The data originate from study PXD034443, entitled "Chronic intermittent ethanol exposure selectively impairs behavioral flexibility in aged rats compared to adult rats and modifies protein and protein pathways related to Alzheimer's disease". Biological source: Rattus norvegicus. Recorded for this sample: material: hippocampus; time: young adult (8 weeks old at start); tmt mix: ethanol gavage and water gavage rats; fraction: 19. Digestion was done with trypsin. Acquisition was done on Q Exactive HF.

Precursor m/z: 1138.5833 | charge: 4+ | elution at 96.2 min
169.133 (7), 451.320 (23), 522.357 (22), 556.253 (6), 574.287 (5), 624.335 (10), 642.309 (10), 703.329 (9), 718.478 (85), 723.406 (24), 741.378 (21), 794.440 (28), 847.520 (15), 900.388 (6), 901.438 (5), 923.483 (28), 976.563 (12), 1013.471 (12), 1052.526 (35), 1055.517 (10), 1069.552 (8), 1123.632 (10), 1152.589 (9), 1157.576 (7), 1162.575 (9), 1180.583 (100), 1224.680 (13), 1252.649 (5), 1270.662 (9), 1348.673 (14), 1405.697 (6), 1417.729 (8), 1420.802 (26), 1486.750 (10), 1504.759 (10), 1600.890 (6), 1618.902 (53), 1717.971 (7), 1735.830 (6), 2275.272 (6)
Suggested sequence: (tmtpro)-SMTVAEEQPAGC(cam)GLSAGELPGLSASEVPTPVTFEEPVAK(tmtpro) - secure, 99%
Modified residues: a TMTpro tag on the N-terminus, carbamidomethylation on C12 and a TMTpro tag on K39 | Chemical formula: C186[13C]14H322N44[15N]4O67S2 | Calculated monoisotopic mass: 4550.3057 Da | Bonds covered: 19 of 38
Peaks accounted for:
451.320 y1
522.357 y2
556.253 int(PAGC(cam)GL)
574.287 int(PVTFE)
624.335 b3
703.329 int(PVTFEE)
718.478 y4
723.406 b4
794.440 b5
847.520 y5
923.483 b6
976.563 y6
1052.526 b7
1123.632 y7
1152.589 a8
1162.575 b8-H2O
1180.583 b8
1224.680 y8
1348.673 b10
1405.697 b11
1420.802 y10
1600.890 y12-H2O
1618.902 y12
1717.971 y13
1735.830 b14